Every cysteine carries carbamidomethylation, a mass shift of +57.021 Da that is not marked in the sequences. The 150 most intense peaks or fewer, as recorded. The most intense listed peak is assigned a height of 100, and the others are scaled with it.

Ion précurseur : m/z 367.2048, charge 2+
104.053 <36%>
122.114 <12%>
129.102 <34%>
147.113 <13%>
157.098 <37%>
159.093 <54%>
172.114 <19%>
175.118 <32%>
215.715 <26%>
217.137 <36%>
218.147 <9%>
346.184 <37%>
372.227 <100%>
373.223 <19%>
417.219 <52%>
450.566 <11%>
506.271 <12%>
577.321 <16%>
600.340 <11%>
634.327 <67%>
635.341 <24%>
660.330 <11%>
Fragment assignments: 175.118 [y1 +R]; 506.271 [y4 +TMV]; 577.321 [y5 +A]; 634.327 [y6 +G]; 157.098 [b2 +VG]; 129.102 [a2]; 104.053 [immonium M]
Suggested sequence: VGATMVR (prob. 98%)
PTMs: none
Elemental formula: C30H56N10O9S
Error: -0.3 ppm
Explained intensity: 35%
Cleavages seen: 4 of 6
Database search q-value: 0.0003
Protein's organism: Mycobacterium tuberculosis
Neutral mass: 732.395 Da

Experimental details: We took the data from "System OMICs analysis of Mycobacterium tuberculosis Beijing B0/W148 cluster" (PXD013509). Taxon: Mycobacterium tuberculosis. Sample conditions: material: cells; medium: Middlebrook 7H9 with OADC; extract: whole-cell lysate, in-gel trypsin digest. Digest: trypsin. The spectra were recorded on Q Exactive.